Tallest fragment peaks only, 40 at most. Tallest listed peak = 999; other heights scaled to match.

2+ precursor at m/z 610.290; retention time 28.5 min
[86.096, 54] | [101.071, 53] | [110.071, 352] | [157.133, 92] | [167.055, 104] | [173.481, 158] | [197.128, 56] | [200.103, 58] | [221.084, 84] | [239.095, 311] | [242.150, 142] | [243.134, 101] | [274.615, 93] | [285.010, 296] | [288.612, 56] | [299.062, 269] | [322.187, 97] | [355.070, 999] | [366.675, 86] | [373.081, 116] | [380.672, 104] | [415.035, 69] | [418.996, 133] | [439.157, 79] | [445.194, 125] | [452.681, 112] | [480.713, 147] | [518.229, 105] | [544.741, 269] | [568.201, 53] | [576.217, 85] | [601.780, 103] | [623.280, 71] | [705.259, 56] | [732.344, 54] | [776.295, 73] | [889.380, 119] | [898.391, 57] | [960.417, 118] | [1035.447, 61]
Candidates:
  ALHEDGHEAQL (99%)
Formula: C51H78N16O19
Theoretical neutral mass: 1218.5629 Da
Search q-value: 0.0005
Protein match: POU domain, class 3, transcription factor 1 (POU3F1, Q03052)
Location: 190-200
Species: Homo sapiens
Matched peaks: imm. L/I 86.096, imm. Q 101.071, imm. H 110.071, a2 157.133, y2-H2O 242.150, y2-NH3 243.134, b3 322.187, b7 2+ 380.672, HEDG internal 439.157, b8 2+ 445.194, b9 2+ 480.713, y9 2+ 518.229, b10 2+ 544.741, prec-NH3 2+ 601.780, b6 623.280, b8 889.380, y8 898.391, b9 960.417, y9 1035.447

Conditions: The sample is from Homo sapiens. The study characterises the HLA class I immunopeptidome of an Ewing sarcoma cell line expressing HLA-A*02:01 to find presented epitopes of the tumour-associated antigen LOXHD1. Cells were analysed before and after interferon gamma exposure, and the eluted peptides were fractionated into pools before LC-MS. Conditions of this sample: run type: fraction series; strain: SK-N-MC expressing HLA-A*02:01; material: cells; health: Ewing sarcoma; treatment: interferon gamma; dose: 100 IU/mL; time: 24 h; extract: HLA class I peptides (bb7.2 immunoprecipitation); fraction: 2. Measurement was carried out with no protease digestion. Acquisition: HCD on Orbitrap Fusion.